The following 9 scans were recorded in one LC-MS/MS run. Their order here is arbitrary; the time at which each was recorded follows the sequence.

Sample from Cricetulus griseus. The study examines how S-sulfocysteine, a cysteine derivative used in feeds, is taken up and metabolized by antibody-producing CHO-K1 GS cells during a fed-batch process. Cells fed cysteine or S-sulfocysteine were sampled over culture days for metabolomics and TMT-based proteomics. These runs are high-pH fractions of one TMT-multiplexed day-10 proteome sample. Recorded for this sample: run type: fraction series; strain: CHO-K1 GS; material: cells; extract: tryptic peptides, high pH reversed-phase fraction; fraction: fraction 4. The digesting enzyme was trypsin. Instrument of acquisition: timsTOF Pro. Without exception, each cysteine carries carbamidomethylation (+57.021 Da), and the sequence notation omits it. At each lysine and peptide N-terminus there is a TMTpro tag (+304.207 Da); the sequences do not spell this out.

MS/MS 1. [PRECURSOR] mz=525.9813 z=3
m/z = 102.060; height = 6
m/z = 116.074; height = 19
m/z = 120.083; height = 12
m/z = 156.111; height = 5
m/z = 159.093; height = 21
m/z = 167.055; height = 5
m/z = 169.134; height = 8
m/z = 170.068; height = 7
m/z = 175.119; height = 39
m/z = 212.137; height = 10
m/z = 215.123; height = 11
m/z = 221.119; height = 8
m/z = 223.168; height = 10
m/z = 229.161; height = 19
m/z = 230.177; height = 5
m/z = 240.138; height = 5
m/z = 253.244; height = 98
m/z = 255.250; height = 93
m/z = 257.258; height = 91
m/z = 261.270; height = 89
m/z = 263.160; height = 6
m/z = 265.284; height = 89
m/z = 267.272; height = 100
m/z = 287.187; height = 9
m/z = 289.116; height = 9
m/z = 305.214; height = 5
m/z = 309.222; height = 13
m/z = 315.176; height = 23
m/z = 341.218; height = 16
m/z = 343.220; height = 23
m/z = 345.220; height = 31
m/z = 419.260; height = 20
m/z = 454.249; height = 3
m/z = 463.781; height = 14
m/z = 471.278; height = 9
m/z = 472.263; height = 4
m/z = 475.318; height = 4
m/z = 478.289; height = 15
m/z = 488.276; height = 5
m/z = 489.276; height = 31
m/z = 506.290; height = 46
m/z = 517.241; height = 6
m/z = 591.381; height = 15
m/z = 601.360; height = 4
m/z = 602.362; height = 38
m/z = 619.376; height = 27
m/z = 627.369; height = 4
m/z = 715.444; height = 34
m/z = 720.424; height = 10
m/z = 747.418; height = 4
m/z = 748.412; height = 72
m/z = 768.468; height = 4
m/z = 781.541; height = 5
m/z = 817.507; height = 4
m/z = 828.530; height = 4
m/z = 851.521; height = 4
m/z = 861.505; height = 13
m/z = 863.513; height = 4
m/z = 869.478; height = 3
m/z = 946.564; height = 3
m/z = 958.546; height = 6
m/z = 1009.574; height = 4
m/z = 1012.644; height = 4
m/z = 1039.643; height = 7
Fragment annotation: 175.119 y1 +R | 345.220 y3 +IG | 489.276 y5 +GS | 602.362 y6 +L | 715.444 y7 +L | 828.530 y8 +I | 419.260 b1 +N | 506.290 b2 +S | 619.376 b3 +L | 748.412 b4 +E | 861.505 b5 +I | 488.276 b2-H2O | 601.360 b3-H2O | 478.289 a2 | 591.381 a3 | 720.424 a4 | 305.214 whole tag
Candidate: NSLEILLGSIGR (prob. 0.99)
Recorded at 155.0 min

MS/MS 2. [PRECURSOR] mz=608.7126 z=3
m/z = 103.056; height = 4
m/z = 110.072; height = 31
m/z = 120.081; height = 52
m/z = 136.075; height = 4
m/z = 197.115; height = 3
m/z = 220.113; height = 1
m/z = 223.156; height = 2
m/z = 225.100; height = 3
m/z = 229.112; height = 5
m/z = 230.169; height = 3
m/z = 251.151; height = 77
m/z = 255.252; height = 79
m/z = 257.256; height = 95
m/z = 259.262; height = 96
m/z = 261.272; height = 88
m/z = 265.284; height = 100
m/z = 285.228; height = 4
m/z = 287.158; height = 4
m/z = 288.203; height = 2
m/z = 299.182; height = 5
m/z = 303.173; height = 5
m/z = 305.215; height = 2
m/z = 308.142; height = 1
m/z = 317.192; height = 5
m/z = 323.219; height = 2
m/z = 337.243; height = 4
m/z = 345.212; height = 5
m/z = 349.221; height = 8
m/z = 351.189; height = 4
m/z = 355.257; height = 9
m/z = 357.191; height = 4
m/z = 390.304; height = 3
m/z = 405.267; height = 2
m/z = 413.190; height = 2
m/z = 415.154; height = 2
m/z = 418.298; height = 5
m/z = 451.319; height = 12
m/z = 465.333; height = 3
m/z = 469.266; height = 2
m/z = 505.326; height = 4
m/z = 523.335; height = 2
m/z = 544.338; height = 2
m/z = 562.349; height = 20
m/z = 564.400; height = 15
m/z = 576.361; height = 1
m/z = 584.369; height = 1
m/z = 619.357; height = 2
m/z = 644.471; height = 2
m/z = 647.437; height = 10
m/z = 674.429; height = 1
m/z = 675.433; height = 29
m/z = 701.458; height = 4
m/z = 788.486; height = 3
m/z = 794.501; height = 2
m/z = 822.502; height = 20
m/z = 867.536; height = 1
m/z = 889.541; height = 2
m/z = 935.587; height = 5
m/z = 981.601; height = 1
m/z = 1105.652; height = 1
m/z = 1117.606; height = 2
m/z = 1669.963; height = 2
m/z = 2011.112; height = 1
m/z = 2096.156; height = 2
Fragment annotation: 451.319 y1 +K | 564.400 y2 +I | 701.458 y3 +H | 788.486 y4 +S | 889.541 y5 +T | 418.298 b1 +I | 505.326 b2 +S | 562.349 b3 +G | 675.433 b4 +I | 822.502 b5 +F | 935.587 b6 +L | 544.338 b3-H2O | 1105.652 b8-H2O | 390.304 a1 | 647.437 a4 | 794.501 a5 | 110.072 immonium H | 120.081 immonium F | 305.215 whole tag
Candidate: ISGIFLTSHIK (prob. 0.99)
Recorded at 121.9 min

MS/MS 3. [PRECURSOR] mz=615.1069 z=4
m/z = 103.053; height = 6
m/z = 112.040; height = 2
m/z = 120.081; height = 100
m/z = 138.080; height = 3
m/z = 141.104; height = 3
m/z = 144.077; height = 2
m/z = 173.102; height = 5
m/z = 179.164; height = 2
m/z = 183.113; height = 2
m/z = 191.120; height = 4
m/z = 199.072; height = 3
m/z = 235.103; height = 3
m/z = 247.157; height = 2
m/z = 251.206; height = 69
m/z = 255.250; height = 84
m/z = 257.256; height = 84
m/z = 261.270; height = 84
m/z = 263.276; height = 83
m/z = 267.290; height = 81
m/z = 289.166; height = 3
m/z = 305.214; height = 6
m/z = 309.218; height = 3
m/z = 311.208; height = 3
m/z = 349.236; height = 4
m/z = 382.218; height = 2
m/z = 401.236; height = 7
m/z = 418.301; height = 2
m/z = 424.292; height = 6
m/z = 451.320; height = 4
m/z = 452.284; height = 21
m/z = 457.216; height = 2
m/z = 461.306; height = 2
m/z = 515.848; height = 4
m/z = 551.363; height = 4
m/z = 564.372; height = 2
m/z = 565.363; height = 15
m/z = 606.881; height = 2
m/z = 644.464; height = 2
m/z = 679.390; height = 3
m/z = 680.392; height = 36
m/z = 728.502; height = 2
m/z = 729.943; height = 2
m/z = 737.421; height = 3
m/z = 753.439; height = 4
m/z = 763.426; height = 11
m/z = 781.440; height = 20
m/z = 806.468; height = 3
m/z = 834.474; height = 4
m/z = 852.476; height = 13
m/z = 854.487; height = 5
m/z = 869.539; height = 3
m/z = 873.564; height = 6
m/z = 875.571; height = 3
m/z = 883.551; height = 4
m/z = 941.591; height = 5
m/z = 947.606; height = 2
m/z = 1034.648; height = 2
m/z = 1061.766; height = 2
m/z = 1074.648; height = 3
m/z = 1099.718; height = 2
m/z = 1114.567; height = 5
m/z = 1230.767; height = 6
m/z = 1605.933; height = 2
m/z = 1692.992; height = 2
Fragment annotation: 451.320 y1 +K | 515.848 y3++ +FK | 551.363 y4++ +A | 1230.767 y5 +E | 729.943 y7++ +DL | 1605.933 y8 +F | 452.284 b1 +F | 565.363 b2 +L | 680.392 b3 +D | 781.440 b4 +T | 852.476 b5 +A | 1114.567 b7 +FD | 606.881 y5-H2O++ | 763.426 b4-H2O | 834.474 b5-H2O | 424.292 a1 | 120.081 immonium F | 305.214 whole tag
Candidate: FLDTAFDLEAFKK (prob. 0.99)
Recorded at 158.9 min

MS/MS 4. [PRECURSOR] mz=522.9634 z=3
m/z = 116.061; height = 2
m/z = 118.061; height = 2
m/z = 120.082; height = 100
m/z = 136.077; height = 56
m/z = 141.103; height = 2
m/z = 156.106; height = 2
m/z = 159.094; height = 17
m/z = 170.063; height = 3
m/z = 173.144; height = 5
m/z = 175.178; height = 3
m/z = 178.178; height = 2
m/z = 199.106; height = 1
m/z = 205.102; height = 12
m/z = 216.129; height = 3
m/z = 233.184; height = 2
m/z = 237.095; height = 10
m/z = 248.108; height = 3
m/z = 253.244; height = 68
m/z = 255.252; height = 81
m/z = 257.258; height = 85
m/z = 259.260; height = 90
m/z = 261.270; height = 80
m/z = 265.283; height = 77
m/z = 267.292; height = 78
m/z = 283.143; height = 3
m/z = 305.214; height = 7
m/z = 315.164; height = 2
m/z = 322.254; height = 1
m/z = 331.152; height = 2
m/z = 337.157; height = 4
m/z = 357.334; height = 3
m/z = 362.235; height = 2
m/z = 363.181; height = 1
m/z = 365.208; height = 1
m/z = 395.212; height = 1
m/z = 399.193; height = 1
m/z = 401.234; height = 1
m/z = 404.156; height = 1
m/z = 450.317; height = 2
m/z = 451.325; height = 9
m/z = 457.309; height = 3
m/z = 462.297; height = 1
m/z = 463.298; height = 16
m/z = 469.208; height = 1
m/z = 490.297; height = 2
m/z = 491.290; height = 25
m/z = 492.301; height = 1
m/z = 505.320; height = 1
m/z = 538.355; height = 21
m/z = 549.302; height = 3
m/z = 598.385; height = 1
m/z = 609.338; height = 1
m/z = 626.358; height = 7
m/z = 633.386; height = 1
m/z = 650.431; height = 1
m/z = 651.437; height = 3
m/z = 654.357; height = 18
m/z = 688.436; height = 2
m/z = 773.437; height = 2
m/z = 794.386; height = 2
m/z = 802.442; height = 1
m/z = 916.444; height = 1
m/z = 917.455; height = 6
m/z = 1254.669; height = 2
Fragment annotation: 451.325 y1 +K | 538.355 y2 +S | 651.437 y3 +L | 491.290 b1 +W | 654.357 b2 +Y | 916.444 b4 +FD | 463.298 a1 | 626.358 a2 | 773.437 a3 | 120.082 immonium F | 136.077 immonium Y | 159.094 immonium W | 305.214 whole tag
Candidate: WYFDLSK (prob. 0.98)
Recorded at 135.6 min

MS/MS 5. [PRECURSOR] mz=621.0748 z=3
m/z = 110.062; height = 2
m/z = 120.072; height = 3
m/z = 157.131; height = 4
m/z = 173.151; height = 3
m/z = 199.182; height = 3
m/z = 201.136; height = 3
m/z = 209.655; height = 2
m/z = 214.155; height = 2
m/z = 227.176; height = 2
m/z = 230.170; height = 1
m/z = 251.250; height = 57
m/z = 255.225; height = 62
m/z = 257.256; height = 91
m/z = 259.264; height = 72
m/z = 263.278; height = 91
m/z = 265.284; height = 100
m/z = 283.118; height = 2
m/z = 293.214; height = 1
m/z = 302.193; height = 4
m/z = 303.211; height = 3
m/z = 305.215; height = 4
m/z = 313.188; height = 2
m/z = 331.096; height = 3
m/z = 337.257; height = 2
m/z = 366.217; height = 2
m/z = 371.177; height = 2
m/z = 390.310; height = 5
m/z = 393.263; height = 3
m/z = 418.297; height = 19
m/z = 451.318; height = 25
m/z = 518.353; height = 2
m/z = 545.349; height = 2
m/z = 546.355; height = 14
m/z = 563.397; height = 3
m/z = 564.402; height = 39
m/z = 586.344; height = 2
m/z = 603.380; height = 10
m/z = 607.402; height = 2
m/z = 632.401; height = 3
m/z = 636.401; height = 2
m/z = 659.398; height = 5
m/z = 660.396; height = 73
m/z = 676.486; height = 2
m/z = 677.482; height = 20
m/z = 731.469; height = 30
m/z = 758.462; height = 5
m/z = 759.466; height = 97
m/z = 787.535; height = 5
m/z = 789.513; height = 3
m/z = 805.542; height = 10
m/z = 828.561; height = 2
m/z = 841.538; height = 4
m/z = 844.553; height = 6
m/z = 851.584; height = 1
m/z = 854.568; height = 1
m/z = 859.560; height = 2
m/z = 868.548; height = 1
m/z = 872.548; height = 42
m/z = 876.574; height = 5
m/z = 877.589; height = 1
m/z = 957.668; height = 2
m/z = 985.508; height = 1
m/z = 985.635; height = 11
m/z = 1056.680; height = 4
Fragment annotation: 451.318 y1 +K | 564.402 y2 +L | 677.482 y3 +I | 805.542 y4 +Q | 876.574 y5 +A | 418.297 b1 +L | 546.355 b2 +Q | 603.380 b3 +G | 660.396 b4 +G | 759.466 b5 +V | 872.548 b6 +L | 985.635 b7 +L | 1056.680 b8 +A | 787.535 y4-H2O | 859.560 y5-NH3 | 586.344 b3-NH3 | 518.353 a2 | 632.401 a4 | 731.469 a5 | 844.553 a6 | 313.188 int(LAQ) | 305.215 whole tag
Candidate: LQGGVLLAQILK (prob. 0.99)
Recorded at 161.8 min

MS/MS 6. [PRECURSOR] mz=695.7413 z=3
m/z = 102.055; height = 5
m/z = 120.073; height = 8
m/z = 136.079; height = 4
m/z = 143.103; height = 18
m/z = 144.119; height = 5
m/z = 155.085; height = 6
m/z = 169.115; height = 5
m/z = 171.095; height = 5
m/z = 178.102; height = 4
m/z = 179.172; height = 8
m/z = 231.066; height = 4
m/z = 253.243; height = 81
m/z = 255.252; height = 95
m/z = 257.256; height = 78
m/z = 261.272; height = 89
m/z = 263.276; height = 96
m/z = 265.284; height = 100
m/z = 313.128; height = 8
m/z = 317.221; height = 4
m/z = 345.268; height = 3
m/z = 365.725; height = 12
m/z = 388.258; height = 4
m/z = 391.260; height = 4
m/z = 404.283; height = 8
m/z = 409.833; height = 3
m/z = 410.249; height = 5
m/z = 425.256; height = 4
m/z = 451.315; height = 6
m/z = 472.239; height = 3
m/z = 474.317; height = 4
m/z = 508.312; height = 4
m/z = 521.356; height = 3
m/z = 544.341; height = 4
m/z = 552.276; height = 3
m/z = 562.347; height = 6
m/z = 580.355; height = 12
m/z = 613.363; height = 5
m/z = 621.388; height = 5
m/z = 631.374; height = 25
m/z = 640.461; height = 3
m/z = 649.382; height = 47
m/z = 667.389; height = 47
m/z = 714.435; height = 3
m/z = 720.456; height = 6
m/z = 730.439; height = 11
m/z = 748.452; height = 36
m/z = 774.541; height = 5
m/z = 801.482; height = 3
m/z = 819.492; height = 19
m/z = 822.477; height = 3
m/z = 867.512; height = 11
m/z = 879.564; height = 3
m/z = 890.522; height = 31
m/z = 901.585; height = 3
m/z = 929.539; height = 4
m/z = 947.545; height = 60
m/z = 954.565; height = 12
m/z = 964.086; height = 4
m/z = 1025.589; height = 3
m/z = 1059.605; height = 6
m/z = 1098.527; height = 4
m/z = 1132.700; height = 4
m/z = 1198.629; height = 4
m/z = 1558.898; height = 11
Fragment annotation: 451.315 y1 +K | 580.355 y2 +E | 667.389 y3 +S | 867.512 y5 +SL | 1025.589 y7 +AS | 404.283 b1 +V | 562.347 b3 +AS | 649.382 b4 +S | 748.452 b5 +V | 819.492 b6 +A | 890.522 b7 +A | 947.545 b8 +G | 425.256 y5-H2O++ | 544.341 b3-H2O | 631.374 b4-H2O | 730.439 b5-H2O | 801.482 b6-H2O | 929.539 b8-H2O | 621.388 a4 | 720.456 a5 | 102.055 immonium E
Candidate: VASSVAAGIASSLSEK (prob. 0.99)
Recorded at 135.7 min

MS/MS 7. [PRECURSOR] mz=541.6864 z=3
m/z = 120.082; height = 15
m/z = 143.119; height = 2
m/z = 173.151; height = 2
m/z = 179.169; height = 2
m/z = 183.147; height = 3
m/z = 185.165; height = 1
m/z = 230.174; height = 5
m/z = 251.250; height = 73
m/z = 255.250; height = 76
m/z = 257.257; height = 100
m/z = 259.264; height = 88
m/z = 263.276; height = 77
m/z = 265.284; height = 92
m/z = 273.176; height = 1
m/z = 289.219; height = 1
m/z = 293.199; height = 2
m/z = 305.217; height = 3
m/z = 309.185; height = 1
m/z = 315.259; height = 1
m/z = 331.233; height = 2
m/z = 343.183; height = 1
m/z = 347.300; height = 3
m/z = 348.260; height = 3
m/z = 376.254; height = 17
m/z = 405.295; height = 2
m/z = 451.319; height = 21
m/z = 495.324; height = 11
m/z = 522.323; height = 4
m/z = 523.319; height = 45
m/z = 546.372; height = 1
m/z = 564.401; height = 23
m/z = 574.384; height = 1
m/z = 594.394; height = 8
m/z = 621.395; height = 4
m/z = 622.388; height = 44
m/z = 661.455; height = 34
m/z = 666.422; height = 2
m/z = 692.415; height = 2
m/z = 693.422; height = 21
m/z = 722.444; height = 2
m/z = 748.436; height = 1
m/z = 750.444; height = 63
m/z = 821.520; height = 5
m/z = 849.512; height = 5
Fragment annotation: 451.319 y1 +K | 564.401 y2 +L | 661.455 y3 +P | 331.233 y3++ | 376.254 b1 +A | 523.319 b2 +F | 622.388 b3 +V | 693.422 b4 +A | 750.444 b5 +G | 849.512 b6 +V | 348.260 a1 | 495.324 a2 | 594.394 a3 | 821.520 a6 | 120.082 immonium F
Candidate: AFVAGVLPLK (prob. 0.99)
Recorded at 141.1 min

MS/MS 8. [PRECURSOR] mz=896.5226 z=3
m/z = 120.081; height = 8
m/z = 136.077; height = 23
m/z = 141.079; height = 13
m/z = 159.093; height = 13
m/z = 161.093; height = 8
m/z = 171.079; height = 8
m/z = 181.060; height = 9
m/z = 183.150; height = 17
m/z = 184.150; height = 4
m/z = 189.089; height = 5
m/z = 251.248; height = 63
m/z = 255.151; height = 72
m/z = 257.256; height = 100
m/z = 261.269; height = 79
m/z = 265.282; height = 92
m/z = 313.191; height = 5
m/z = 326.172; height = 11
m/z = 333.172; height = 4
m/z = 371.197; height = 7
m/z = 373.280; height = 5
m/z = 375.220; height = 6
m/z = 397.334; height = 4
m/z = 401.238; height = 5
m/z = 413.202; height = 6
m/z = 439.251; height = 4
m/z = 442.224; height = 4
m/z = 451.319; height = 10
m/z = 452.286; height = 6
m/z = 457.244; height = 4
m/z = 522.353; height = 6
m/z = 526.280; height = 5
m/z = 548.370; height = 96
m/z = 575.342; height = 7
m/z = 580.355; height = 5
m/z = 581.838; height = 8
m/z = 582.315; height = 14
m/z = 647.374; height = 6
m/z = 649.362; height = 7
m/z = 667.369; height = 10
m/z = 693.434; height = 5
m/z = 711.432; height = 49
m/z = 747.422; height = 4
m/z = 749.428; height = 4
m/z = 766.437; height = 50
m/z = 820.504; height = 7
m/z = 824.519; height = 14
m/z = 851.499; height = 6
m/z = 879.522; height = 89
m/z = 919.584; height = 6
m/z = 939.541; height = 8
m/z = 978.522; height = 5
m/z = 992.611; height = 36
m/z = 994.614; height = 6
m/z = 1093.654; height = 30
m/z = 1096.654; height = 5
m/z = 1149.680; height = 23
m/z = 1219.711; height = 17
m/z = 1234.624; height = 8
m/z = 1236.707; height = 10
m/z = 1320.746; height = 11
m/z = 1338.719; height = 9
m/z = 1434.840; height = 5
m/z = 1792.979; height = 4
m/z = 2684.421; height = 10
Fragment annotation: 451.319 y1 +K | 548.370 y2 +P | 711.432 y3 +Y | 824.519 y4 +I | 939.541 y5 +D | 1149.680 y7 +PL | 575.342 y7++ | 1236.707 y8 +S | 452.286 b1 +F | 667.369 b3 +QS | 766.437 b4 +V | 879.522 b5 +I | 992.611 b6 +I | 1093.654 b7 +T | 649.362 b3-H2O | 1320.746 b10-H2O | 326.172 int(PLD) | 413.202 int(SPLD) | 439.251 int(PLDI) | 120.081 immonium F | 136.077 immonium Y
Candidate: FQSVIITSGTLSPLDIYPK (prob. 0.99)
Recorded at 167.8 min

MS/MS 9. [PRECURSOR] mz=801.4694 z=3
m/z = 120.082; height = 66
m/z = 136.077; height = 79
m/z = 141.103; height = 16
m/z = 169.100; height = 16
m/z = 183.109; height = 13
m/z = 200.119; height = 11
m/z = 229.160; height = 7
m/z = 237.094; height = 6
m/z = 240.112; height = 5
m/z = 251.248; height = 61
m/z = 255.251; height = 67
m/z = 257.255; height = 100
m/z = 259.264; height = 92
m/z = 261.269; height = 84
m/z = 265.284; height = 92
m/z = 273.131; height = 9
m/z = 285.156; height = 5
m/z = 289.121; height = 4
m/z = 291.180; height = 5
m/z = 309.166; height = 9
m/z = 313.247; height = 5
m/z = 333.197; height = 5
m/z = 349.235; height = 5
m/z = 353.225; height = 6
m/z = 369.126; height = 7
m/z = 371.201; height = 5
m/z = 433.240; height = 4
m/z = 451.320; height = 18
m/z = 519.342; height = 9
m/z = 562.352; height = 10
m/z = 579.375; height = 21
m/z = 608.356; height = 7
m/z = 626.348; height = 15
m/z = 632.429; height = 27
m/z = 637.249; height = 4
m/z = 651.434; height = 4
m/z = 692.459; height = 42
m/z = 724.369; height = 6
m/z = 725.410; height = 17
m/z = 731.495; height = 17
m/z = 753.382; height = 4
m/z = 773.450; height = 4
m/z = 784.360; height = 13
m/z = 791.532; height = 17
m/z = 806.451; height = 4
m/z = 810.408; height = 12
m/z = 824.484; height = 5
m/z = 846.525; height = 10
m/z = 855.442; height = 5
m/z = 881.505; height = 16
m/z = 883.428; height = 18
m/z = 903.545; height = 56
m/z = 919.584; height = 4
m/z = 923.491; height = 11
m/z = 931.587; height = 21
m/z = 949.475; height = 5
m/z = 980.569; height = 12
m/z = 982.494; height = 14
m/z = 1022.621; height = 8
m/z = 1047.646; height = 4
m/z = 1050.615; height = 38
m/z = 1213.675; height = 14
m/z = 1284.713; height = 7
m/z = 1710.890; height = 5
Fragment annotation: 451.320 y1 +K | 579.375 y2 +Q | 692.459 y3 +L | 791.532 y4 +V | 919.584 y5 +Q | 1047.646 y6 +Q | 519.342 b2 +TL | 632.429 b3 +L | 731.495 b4 +V | 846.525 b5 +D | 903.545 b6 +G | 1050.615 b7 +F | 1213.675 b8 +Y | 1284.713 b9 +A | 562.352 y2-NH3 | 1022.621 a7 | 120.082 immonium F | 136.077 immonium Y
Candidate: TLLVDGFYAAQQVLQK (prob. 0.99)
Recorded at 170.0 min